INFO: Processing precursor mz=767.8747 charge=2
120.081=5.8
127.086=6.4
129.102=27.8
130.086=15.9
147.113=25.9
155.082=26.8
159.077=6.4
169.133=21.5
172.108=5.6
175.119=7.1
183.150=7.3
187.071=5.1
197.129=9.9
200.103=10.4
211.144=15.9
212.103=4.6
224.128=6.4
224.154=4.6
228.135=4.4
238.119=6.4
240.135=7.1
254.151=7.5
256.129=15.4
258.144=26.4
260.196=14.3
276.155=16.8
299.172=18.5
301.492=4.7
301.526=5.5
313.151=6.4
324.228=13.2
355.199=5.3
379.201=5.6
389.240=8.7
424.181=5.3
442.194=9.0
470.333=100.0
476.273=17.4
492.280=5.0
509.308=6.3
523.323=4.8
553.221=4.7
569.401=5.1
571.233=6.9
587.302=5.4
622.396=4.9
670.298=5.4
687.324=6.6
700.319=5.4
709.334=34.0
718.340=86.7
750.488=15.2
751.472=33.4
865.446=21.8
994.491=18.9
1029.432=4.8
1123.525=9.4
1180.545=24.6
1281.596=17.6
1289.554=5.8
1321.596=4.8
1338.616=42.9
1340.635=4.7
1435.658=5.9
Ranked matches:
1) VPGTGEEFNQSLEK - 0.99
PTMs: none
Calculated monoisotopic mass: 1533.7311 Da
Precursor error: +2.4 ppm
Backbone bonds with an ion: 11 of 13
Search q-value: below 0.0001
Observed mass: 1533.735 Da
Annotated peaks:
- y1, 147.11
- y2, 276.16
- y3, 389.24
- y4, 476.27
- y7, 865.45
- y8, 994.49
- y9, 1123.53
- y10, 1180.55
- y11, 1281.60
- y12, 1338.62
- y13, 1435.66
- y13^2, 718.34
- b2, 197.13
- b3, 254.15
- b4, 355.20
- b7, 670.30
- y1-18, 129.10
- y1-17, 130.09
- y2-18, 258.14
- y5-17, 587.30
- y12-17, 1321.60
- y13-18^2, 709.33
- a2, 169.13
- internal-PG-28, 127.09
- internal-PG, 155.08
- internal-GT, 159.08
- internal-GE, 187.07
- internal-PGT-18, 238.12
- internal-PGT, 256.13
- internal-PGTG, 313.15
- internal-PGTGE, 442.19
- internal-PGTGEE, 571.23
- imm. F, 120.08

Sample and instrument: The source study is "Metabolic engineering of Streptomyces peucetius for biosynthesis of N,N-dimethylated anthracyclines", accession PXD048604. Species of origin: Streptomyces peucetius subsp. caesius. Proteolytic enzyme: trypsin. Instrument and fragmentation method: Q Exactive HF, HCD.